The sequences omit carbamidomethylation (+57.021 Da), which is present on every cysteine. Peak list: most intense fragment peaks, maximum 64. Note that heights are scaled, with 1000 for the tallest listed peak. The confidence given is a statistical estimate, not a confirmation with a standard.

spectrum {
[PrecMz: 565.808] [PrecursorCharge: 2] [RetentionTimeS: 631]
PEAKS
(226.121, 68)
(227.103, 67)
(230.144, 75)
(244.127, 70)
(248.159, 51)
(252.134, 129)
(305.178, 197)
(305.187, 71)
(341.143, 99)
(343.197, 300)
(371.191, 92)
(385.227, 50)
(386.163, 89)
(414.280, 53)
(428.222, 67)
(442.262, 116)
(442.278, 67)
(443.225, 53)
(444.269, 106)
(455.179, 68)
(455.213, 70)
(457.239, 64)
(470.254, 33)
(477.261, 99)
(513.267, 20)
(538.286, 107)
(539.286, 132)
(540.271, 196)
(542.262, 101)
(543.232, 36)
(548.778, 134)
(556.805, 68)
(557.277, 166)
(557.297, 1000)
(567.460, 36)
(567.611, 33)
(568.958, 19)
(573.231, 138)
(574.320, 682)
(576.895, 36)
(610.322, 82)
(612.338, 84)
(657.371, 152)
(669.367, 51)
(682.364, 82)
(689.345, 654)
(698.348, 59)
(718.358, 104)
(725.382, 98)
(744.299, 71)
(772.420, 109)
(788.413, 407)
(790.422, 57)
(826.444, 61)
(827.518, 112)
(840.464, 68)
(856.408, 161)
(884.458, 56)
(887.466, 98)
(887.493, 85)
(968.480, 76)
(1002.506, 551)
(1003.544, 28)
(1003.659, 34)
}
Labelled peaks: 248.159 y2, 305.178 y3, 477.261 y5, 574.320 y6, 689.345 y7, 788.413 y8, 887.493 y9, 1002.506 y10, 244.127 b2, 343.197 b3, 442.262 b4, 557.297 b5, 725.382 b7, 826.444 b8, 226.121 b2-H2O, 227.103 b2-NH3, 539.286 b5-H2O, 540.271 b5-NH3, 556.805 prec-H2O^2+
Interpretation: KDVVDPATGTK - near certain, 99%
Elemental formula: C48H83N13O18 | Calculated mass: 1129.5979 Da | Intensity explained: 58% | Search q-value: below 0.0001 | Precursor neutral mass: 1129.601 Da

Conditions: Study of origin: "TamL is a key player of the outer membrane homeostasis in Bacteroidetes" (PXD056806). Organism: Flavobacterium johnsoniae. Sample details: medium: CYE medium. Enzyme: trypsin. Spectrometer: timsTOF Pro.